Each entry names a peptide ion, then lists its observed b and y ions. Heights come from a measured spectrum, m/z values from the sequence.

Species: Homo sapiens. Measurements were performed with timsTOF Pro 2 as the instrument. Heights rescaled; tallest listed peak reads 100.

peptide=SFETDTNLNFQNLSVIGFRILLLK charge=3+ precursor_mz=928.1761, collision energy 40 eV
<peaks>
> 235.108 50 b2
> 364.150 73 b3
> 465.198 56 b4
> 580.225 45 b5
> 681.273 22 b6
> 686.458 64 y12^2
> 795.316 59 b7
> 807.509 47 y14^2
> 881.043 74 y15^2
> 908.400 90 b8
> 938.064 50 y16^2
> 959.640 21 y8
> 994.606 53 y17^2
> 1022.443 50 b9
> 1051.628 80 y18^2
> 1072.724 50 y9
> 1102.152 82 y19^2
> 1159.665 100 y20^2
> 1169.511 41 b10
> 1171.792 70 y10
> 1210.189 60 y21^2
> 1258.825 38 y11
> 1274.710 63 y22^2
</peaks>

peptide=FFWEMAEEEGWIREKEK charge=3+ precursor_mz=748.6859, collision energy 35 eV
<peaks>
> 267.150 55 y4^2
> 295.144 58 b2
> 481.223 27 b3
> 523.293 46 y8^2
> 610.266 30 b4
> 652.336 38 y10^2
> 689.394 6 y5
> 716.857 26 y11^2
> 741.307 19 b5
> 752.376 52 y12^2
> 812.344 33 b6
> 817.896 31 y13^2
> 882.417 73 y14^2
> 941.386 26 b7
> 975.457 100 y15^2
> 988.557 14 y7
> 1045.579 16 y8
> 1048.991 43 y16^2
> 1049.472 30 b16^2
> 1174.621 22 y9
> 1303.664 13 y10
> 1432.707 10 y11
</peaks>

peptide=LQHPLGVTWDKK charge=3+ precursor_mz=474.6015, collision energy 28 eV
<peaks>
> 275.208 47 y2
> 323.687 46 b6^2
> 373.221 48 b7^2
> 379.209 64 b3
> 390.235 42 y3
> 476.262 28 b4
> 522.298 18 y9^2
> 576.314 58 y4
> 589.346 19 b5
> 590.827 29 y10^2
> 638.346 8 b11^2
> 646.367 65 b6
> 677.362 100 y5
> 745.436 25 b7
> 833.452 56 y7
> 846.483 19 b8
> 946.536 43 y8
> 1043.588 30 y9
</peaks>

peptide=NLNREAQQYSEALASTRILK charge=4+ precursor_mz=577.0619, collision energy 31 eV
<peaks>
> 359.235 41 y6^2
> 451.295 76 y8^2
> 477.741 15 b8^2
> 486.814 55 y9^2
> 551.335 39 y10^2
> 594.851 100 y11^2
> 602.789 4 b10^2
> 627.321 32 b5
> 630.430 37 y5
> 667.310 9 b11^2
> 676.383 46 y12^2
> 698.358 42 b6
> 717.462 39 y6
> 740.412 49 y13^2
> 788.499 54 y7
> 826.417 32 b7
> 901.583 39 y8
> 954.475 39 b8
> 972.620 23 y9
> 1101.663 15 y10
> 1117.538 10 b9
> 1351.758 31 y12
</peaks>

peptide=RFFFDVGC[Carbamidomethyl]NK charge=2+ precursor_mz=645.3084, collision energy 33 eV
<peaks>
> 421.186 53 y3
> 478.208 46 y4
> 577.276 52 y5
> 598.314 23 b4
> 713.341 100 b5
> 812.409 39 b6
> 839.372 32 y7
> 869.430 79 b7
> 1143.504 30 b9
</peaks>

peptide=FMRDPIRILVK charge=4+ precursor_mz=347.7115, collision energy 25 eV
<peaks>
> 550.244 63 b4
> 621.363 82 b10^2
> 628.450 100 y5
> 741.535 71 y6
> 760.381 63 b6
> 838.587 55 y7
</peaks>

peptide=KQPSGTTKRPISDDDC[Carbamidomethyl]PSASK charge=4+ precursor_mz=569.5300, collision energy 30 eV
<peaks>
> 234.145 79 y2
> 489.267 84 y5
> 649.297 100 y6
> 764.324 52 y7
> 879.351 64 y8
</peaks>